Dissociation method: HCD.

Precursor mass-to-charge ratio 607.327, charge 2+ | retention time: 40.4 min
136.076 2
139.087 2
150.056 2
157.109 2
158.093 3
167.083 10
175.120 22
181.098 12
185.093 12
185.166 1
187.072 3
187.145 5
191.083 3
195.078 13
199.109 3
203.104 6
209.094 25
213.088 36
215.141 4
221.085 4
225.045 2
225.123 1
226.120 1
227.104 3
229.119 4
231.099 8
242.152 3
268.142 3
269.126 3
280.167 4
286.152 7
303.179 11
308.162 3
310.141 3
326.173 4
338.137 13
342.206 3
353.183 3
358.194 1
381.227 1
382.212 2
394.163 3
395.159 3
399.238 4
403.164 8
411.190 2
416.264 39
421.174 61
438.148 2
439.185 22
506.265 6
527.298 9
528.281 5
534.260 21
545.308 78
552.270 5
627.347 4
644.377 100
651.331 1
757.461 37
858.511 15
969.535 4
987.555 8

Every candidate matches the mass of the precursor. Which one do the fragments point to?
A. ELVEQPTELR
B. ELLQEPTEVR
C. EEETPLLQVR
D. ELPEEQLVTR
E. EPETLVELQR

The answer is E. The b and y ions that match come to 2 for A, 1 for B, 1 for C, 1 for D and 9 for E.

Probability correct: 0.99
Labelled peaks: 157.109: y1-H2O, 158.093: y1-NH3, 175.120: y1, 187.145: TL-CO internal, 199.109: a2, 203.104: ET-CO internal, 209.094: b2-H2O, 213.088: ET-H2O internal, 215.141: TL internal, 227.104: b2, 229.119: VE internal, 231.099: ET internal, 242.152: LQ internal, 286.152: y2-NH3, 303.179: y2, 338.137: b3-H2O, 342.206: LVE internal, 399.238: y3-NH3, 416.264: y3, 439.185: b4-H2O, 527.298: y4-H2O, 528.281: y4-NH3, 545.308: y4, 552.270: b5-H2O, 627.347: y5-NH3, 644.377: y5, 757.461: y6, 858.511: y7, 969.535: y8-H2O, 987.555: y8